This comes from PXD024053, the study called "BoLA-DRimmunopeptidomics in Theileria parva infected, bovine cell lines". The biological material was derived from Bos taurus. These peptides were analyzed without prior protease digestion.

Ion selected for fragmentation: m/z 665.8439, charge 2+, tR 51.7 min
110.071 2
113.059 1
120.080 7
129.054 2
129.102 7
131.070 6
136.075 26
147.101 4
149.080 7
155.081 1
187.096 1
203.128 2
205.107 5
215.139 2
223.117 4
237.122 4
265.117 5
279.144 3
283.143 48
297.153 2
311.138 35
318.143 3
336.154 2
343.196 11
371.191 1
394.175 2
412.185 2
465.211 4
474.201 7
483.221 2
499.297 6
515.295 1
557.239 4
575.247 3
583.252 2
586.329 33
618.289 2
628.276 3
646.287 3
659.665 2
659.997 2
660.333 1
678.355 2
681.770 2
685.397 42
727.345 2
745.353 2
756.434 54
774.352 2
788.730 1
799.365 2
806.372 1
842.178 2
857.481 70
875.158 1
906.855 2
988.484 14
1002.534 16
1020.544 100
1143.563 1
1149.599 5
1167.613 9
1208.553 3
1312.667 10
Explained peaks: 343.196 is y4; 499.297 is y5 +R; 586.329 is y6 +S; 685.397 is y7 +V; 756.434 is y8 +A; 857.481 is y9 +T; 1020.544 is y10 +Y; 1167.613 is y11 +F; 311.138 is b2 +YF; 474.201 is b3 +Y; 575.247 is b4 +T; 646.287 is b5 +A; 745.353 is b6 +V; 988.484 is b8 +SR; 1002.534 is y10-H2O; 1149.599 is y11-H2O; 557.239 is b4-H2O; 628.276 is b5-H2O; 727.345 is b6-H2O; 283.143 is a2; 618.289 is a5; 155.081 is internal PG; 237.122 is internal YT-CO; 265.117 is internal YT; 318.143 is internal YTA-H2O; 336.154 is internal YTA; 394.175 is internal FYT-H2O; 412.185 is internal FYT; 483.221 is internal FYTA; 120.080 is immonium F; 136.075 is immonium Y
Putative peptide: YFYTAVSRPGLG
Confidence: 0.99
Other candidates: nothing close
Error: +1.1 ppm
Matched intensity: 85%
Measured neutral mass: 1329.673 Da
Order taken from the database: P9-G12